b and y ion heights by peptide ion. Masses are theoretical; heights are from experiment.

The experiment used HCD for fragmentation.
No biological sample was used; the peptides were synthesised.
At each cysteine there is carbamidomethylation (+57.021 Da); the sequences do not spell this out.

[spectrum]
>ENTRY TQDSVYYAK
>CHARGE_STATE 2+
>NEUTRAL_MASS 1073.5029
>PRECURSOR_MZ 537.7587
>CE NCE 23
147.113,"0.03" y_1
218.150,"0.05" y_2
230.114,"0.53" b_2
345.140,"0.09" b_3
381.213,"0.06" y_3
432.173,"0.02" b_4
487.235,"0.10" y_8++
531.241,"0.01" b_5
544.277,"0.11" y_4
643.345,"0.04" y_5
694.304,"0.01" b_6
730.377,"0.16" y_6
845.404,"1.00" y_7
973.463,"0.03" y_8

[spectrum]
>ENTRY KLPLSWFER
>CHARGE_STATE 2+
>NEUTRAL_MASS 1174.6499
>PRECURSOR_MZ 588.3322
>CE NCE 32
175.119,"0.08" y_1
242.186,"0.13" b_2
451.230,"0.03" y_3
467.743,"0.45" y_7++
524.285,"0.04" y_8++
637.309,"0.06" y_4
724.341,"0.34" y_5
837.425,"0.13" y_6
934.478,"1.00" y_7
1047.562,"0.09" y_8

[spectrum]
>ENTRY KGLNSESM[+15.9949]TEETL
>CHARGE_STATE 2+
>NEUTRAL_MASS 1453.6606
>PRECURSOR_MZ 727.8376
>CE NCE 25
132.102,"0.13" y_1
233.150,"1.00" y_2
299.208,"0.03" b_3
362.192,"0.13" y_3
413.251,"0.06" b_4
432.200,"0.02" b_8++
482.724,"0.08" b_9++
491.235,"0.02" y_4
500.283,"0.04" b_5
547.245,"0.24" b_10++
592.282,"0.04" y_5
611.766,"0.56" b_11++
629.325,"0.16" b_6
662.290,"0.87" b_12++
716.357,"0.06" b_7
826.350,"0.03" y_7
863.393,"0.24" b_8
964.440,"0.21" b_9
1093.483,"0.42" b_10
1222.526,"0.57" b_11
1323.573,"0.03" b_12

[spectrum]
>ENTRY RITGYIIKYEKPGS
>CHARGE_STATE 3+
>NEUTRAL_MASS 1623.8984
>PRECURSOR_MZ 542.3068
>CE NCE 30
260.124,"0.41" y_3
388.219,"0.12" y_4
404.714,"0.28" y_7++
428.262,"0.07" b_4
461.256,"0.12" y_8++
517.262,"0.16" y_5
554.829,"0.10" b_9++
591.325,"0.64" b_5
619.351,"0.05" b_10++
680.325,"0.77" y_6
683.398,"0.30" b_11++
704.409,"1.00" b_6
808.420,"0.57" y_7
817.493,"0.68" b_7
921.504,"0.14" y_8
945.588,"0.06" b_8

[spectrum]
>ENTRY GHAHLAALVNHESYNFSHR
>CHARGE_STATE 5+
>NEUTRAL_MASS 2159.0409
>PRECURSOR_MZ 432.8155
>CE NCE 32
156.593,"0.12" y_2++
175.119,"0.63" y_1
195.088,"0.36" b_2
200.109,"0.07" y_3++
202.095,"0.14" b_4++
258.638,"0.23" b_5++
266.125,"0.42" b_3
273.643,"0.08" y_4++
294.156,"0.33" b_6++
312.178,"0.55" y_2
329.675,"0.35" b_7++
330.664,"0.03" y_5++
374.537,"0.05" b_11+++
386.217,"0.11" b_8++
399.210,"1.00" y_3
403.184,"0.81" b_4
412.196,"0.02" y_6++
417.551,"0.11" b_12+++
435.751,"0.05" b_9++
446.562,"0.04" b_13+++
455.712,"0.02" y_7++
492.772,"0.02" b_10++
516.268,"0.21" b_5
520.233,"0.02" y_8++
546.278,"0.38" y_4
561.302,"0.05" b_11++
587.305,"0.12" b_6
588.763,"0.10" y_9++
625.823,"0.10" b_12++
645.784,"0.08" y_10++
658.342,"0.35" b_7
660.321,"0.35" y_5
669.339,"0.15" b_13++
695.318,"0.04" y_11++
751.860,"0.04" y_12++
771.426,"0.17" b_8
787.379,"0.02" y_13++
823.385,"0.10" y_6
870.494,"0.07" b_9
910.417,"0.17" y_7
984.537,"0.05" b_10
1039.459,"0.13" y_8
1176.518,"0.03" y_9
1290.561,"0.02" y_10

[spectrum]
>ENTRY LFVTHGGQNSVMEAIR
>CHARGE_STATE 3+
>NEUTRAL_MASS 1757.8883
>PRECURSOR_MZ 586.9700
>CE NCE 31
175.119,"0.09" y_1
261.160,"0.19" b_2
288.203,"0.03" y_2
310.165,"0.04" y_5++
359.240,"0.16" y_3
360.228,"0.02" b_3
420.722,"0.01" b_8++
477.743,"0.03" b_9++
488.283,"0.29" y_4
521.259,"0.07" b_10++
598.335,"0.03" b_5
619.323,"1.00" y_5
649.817,"0.21" y_12++
655.356,"0.01" b_6
700.341,"0.10" y_13++
700.835,"0.06" b_13++
712.378,"0.03" b_7
718.392,"0.28" y_6
736.354,"0.02" b_14++
749.875,"0.19" y_14++
805.424,"0.11" y_7
823.409,"0.14" y_15++
840.436,"0.09" b_8
919.467,"0.06" y_8
954.479,"0.07" b_9
1041.511,"0.09" b_10
1104.547,"0.03" y_10
1140.580,"0.02" b_11
1161.568,"0.12" y_11

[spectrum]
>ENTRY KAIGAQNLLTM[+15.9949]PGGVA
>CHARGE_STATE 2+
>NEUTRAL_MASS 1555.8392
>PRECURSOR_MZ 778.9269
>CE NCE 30
189.123,"0.05" y_2
200.139,"0.03" b_2
246.145,"0.02" y_3
303.166,"0.03" y_4
313.223,"0.07" b_3
370.245,"0.02" b_4
398.737,"0.02" b_8++
400.219,"1.00" y_5
441.282,"0.05" b_5
455.279,"0.01" b_9++
505.803,"0.04" b_10++
547.254,"0.07" y_6
569.341,"0.06" b_6
579.321,"0.07" b_11++
648.302,"0.04" y_7
656.358,"0.04" b_13++
683.383,"0.06" b_7
684.869,"0.06" b_14++
734.403,"0.03" b_15++
761.386,"0.02" y_8
796.468,"0.15" b_8
909.552,"0.17" b_9
1010.599,"0.12" b_10
1157.635,"0.37" b_11
1368.730,"0.02" b_14

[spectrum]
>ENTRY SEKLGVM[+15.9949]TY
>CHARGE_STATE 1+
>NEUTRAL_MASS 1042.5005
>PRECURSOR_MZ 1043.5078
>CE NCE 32
217.082,"0.10" b_2
283.129,"0.07" y_2
345.177,"0.26" b_3
430.164,"0.22" y_3
458.261,"0.89" b_4
515.282,"0.59" b_5
529.233,"0.04" y_4
586.254,"0.04" y_5
614.351,"1.00" b_6
699.338,"0.20" y_6
761.386,"0.15" b_7
827.433,"0.28" y_7
862.434,"0.13" b_8

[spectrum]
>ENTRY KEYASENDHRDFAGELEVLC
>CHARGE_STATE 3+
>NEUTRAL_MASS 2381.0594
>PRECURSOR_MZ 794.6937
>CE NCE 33
179.048,"1.00" y_1
258.145,"0.03" b_2
292.133,"0.34" y_2
421.208,"0.03" b_3
492.245,"0.03" b_4
579.277,"0.02" b_5
673.292,"0.02" b_11++
708.320,"0.02" b_6
746.826,"0.09" b_12++
782.345,"0.06" b_13++
810.856,"0.06" b_14++
875.377,"0.43" b_15++
931.919,"0.22" b_16++
937.390,"0.08" b_8
996.440,"0.52" b_17++
1037.497,"0.04" y_9
1045.974,"0.10" b_18++
1074.449,"0.01" b_9
1230.550,"0.01" b_10
1345.577,"0.02" b_11
1492.645,"0.01" b_12

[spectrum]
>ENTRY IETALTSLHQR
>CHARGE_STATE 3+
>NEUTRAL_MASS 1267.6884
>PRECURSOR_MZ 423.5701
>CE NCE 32
175.119,"0.16" y_1
220.622,"0.08" y_3++
243.134,"0.31" b_2
277.164,"0.05" y_4++
303.178,"0.21" y_2
320.680,"0.11" y_5++
344.182,"0.02" b_3
371.204,"0.28" y_6++
415.219,"0.02" b_4
427.746,"0.21" y_7++
440.236,"0.43" y_3
463.264,"0.10" y_8++
513.788,"0.09" y_9++
553.320,"0.22" y_4
578.309,"0.02" y_10++
640.353,"0.67" y_5
741.400,"1.00" y_6
854.484,"0.37" y_7
925.521,"0.13" y_8

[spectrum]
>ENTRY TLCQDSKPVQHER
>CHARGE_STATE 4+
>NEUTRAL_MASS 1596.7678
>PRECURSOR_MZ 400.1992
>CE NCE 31
175.119,"0.20" y_1
215.139,"0.13" b_2
221.114,"0.09" y_3++
255.805,"0.01" y_6+++
285.143,"0.02" y_4++
304.162,"0.15" y_2
327.514,"0.09" y_8+++
334.677,"0.03" y_5++
383.204,"0.67" y_6++
441.220,"0.49" y_3
447.251,"0.12" y_7++
461.886,"0.35" y_11+++
490.767,"0.25" y_8++
499.581,"0.02" y_12+++
548.281,"0.44" y_9++
569.279,"0.47" y_4
612.310,"0.16" y_10++
668.347,"0.19" y_5
692.325,"0.18" y_11++
765.400,"1.00" y_6
893.495,"0.02" y_7
980.527,"0.05" y_8
1095.554,"0.02" y_9

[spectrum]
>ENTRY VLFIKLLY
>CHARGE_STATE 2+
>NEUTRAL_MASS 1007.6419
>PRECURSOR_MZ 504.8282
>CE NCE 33
182.081,"0.52" y_1
213.160,"1.00" b_2
295.165,"0.09" y_2
360.228,"0.18" b_3
473.312,"0.10" b_4
536.344,"0.71" y_4
649.428,"0.38" y_5
714.491,"0.24" b_6
796.497,"0.61" y_6
827.575,"0.08" b_7
909.581,"0.12" y_7